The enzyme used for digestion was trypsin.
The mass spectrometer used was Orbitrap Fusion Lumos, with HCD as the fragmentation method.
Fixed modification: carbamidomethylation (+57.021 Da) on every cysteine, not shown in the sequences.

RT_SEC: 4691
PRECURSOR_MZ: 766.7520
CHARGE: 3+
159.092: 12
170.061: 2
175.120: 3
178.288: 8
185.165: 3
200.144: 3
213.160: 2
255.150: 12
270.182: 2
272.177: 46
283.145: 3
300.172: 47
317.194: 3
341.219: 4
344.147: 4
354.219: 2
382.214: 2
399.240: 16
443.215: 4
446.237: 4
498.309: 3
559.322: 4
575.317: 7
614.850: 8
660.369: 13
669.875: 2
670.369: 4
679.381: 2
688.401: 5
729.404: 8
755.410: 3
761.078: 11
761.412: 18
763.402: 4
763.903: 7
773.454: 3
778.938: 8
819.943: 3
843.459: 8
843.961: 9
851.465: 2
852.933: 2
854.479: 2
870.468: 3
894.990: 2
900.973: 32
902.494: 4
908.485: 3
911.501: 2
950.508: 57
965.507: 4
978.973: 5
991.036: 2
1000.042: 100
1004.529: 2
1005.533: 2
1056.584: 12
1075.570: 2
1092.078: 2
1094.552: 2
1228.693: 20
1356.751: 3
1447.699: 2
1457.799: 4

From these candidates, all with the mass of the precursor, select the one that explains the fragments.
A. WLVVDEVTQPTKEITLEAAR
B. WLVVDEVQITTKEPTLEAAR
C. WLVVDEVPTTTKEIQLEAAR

Choose A, WLVVDEVTQPTKEITLEAAR. Matched b and y ion counts: 24 for A, 18 for B and 16 for C.

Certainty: confident, 99%
Ions assigned: 159.092: imm. W, 175.120: y1, 272.177: a2, 300.172: b2, 317.194: y3, 344.147: internal-VDE, 399.240: b3, 443.215: internal-VVDE, 446.237: y4, 498.309: b4, 559.322: y5, 614.850: y11++, 660.369: y6, 669.875: y12-H2O++, 670.369: y12-NH3++, 729.404: y13++, 761.078: precursor-NH3+++, 761.412: precursor-NH3+++ isotope, 763.402: b13++, 763.903: b13++ isotope, 773.454: y7, 778.938: y14++, 819.943: b14++, 843.459: y15++, 843.961: y15++ isotope, 870.468: b15++, 900.973: y16++, 902.494: y8, 950.508: y17++, 991.036: y18-H2O++, 1000.042: y18++, 1056.584: y19++, 1228.693: y11, 1356.751: y12, 1457.799: y13
Likely co-fragmented peptide: LVGAPPGYVGYEEGGYLTEAVR [z=3] - 213.160: b2, 270.182: b3, 341.219: b4, 575.317: y5, 688.401: y6, 755.410: b8, 851.465: y7, 854.479: b9, 908.485: y8, 911.501: b10, 965.507: y9, 1094.552: y10